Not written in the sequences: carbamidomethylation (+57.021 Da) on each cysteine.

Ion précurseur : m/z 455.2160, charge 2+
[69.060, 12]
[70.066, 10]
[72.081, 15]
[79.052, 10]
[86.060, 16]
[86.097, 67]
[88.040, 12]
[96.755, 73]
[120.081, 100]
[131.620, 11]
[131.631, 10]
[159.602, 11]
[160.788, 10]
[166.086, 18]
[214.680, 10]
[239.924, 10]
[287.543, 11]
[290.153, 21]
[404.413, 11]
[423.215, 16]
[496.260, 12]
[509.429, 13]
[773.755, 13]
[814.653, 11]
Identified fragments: y1 = 166.086 | b4 = 496.260 | b5-H2O^2 = 290.153 | p-CH4SO^2 = 423.215 | imm(P) = 70.066 | imm(F) = 120.081
Call: NRPQTM(ox)F, probability 90%
Modified residues: oxidation on M6
Elemental formula: C38H60N12O12S
Calculated mass: 908.4174 Da
Share of listed intensity explained: 35%
Source protein: Uncharacterized protein (TRIADDRAFT_64073, B3S2F6)

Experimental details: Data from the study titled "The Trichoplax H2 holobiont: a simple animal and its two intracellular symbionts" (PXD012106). The sample originates from Trichoplax sp. H2. Recorded for this sample: material: whole animals. The sample was digested using trypsin. Precursors were fragmented using HCD; instrument: Q Exactive.